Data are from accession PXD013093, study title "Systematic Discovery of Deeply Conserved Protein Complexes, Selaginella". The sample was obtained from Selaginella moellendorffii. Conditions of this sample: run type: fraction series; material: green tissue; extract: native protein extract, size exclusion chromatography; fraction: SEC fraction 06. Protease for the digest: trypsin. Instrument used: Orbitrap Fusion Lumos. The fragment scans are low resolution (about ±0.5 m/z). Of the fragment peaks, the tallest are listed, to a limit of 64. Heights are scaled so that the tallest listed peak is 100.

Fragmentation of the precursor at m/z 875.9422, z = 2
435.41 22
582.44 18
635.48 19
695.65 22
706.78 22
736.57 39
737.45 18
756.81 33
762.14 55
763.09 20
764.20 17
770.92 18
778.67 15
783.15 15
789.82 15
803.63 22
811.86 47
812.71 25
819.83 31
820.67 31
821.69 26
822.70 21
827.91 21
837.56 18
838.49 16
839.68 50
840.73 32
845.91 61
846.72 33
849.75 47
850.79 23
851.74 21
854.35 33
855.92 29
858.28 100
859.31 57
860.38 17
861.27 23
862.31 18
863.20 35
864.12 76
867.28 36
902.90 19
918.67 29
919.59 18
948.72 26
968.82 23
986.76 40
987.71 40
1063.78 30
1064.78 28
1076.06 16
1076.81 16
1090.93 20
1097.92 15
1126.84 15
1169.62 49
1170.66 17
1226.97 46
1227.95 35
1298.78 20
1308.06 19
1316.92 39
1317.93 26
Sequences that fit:
* IDGPAAYDVLTNFAQR, 0.90
PTMs: none
Theoretical neutral mass: 1749.8686 Da
Error: +0.7 ppm
Backbone bonds with an ion: 8 of 15
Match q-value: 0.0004
Observed mass: 1749.870 Da
Fragment matches:
635.48: y_5
736.57: y_6 +T
849.75: y_7 +L
948.72: y_8 +V
1063.78: y_9 +D
1226.97: y_10 +Y
762.14: y_14²⁺
819.83: y_15²⁺ +D
803.63: b_8
867.28: parent-H2O²⁺
737.45: y_6 iso1
850.79: y_7 iso1
1227.95: y_10 iso1